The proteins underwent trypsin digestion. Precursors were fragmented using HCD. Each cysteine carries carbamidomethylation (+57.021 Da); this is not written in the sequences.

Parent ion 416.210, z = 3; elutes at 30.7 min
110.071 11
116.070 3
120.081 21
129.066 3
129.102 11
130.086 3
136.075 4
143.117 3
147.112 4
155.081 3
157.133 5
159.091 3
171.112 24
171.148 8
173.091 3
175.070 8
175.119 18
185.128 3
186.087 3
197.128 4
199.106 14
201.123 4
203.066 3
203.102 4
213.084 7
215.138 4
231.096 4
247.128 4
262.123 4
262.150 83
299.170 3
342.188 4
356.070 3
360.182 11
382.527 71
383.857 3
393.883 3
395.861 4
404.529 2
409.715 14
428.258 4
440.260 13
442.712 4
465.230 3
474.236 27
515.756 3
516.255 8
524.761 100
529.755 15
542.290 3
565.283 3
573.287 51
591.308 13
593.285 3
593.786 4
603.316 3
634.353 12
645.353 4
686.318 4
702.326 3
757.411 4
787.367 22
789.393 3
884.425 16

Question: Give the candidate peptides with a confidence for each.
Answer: TPTEVWRDSR
Chance of being right: 0.99

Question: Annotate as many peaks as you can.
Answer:
159.091 → Imm-W
171.112 → a2
175.070 → DS-CO internal
175.119 → y1
199.106 → b2
203.066 → DS internal
203.102 → TE-CO internal
213.084 → TE-H2O internal
231.096 → TE internal
262.150 → y2
360.182 → y5²⁺
382.527 → y9³⁺
409.715 → y6²⁺
465.230 → y7-H2O²⁺
474.236 → y7²⁺
515.756 → y8-H2O²⁺
516.255 → y4-NH3
524.761 → y8²⁺
573.287 → y9²⁺
702.326 → y5-NH3